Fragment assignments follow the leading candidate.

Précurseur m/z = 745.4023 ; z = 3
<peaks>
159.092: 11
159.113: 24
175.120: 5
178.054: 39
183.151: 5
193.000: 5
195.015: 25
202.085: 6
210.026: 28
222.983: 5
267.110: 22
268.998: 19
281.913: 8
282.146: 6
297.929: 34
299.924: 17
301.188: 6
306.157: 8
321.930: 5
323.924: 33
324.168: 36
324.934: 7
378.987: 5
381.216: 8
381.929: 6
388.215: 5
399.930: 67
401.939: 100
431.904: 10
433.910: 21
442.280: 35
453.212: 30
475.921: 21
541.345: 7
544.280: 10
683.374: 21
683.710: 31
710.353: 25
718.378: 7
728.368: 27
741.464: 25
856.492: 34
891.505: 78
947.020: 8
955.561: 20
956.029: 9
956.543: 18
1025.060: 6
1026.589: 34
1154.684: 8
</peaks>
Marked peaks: 175.120 (y1+), 442.280 (y4+), 541.345 (y5+), 741.464 (y7+), 856.492 (y8+), 955.561 (y9+), 1026.589 (y10+), 1154.684 (y11+), 891.505 (y17++), 956.029 (y18++), 683.374 (y19+++), 324.168 (b3+), 453.212 (b4+), 947.020 (y18-H2O++), 306.157 (b3-H2O+), 159.113 (a2+), 683.710 (y19+++ iso1)
Peptide call: SVHEPMQTGLKAVDSLVPIGR
Reliability: 99%
Chemical formula: C97H164N28O30S; Calculated monoisotopic mass: 2233.1889 Da; Precursor error: -1.7 ppm; Share of listed intensity explained: 40%; Bonds covered: 11 of 20; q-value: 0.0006; Neutral mass: 2233.185 Da; Order not fixed by the main ion series: S1-V2, P5-L10, S15-L16, P18-G20

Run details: Sample from Arabidopsis thaliana. Recorded for this sample: material: purified mitochondria from flowers; dose: 100 mM KCl. The peptides result from digestion with trypsin. Data were collected on Q Exactive.